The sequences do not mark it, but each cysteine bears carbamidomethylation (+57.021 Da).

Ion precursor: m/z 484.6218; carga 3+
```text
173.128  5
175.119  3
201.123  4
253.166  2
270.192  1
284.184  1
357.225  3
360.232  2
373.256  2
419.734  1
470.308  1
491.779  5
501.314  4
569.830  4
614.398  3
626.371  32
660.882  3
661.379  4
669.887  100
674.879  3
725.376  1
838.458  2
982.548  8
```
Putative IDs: none found
Observed mass: 1450.844 Da

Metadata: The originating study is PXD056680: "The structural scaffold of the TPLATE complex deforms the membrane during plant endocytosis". This sample is of Arabidopsis thaliana origin. Digestion: trypsin.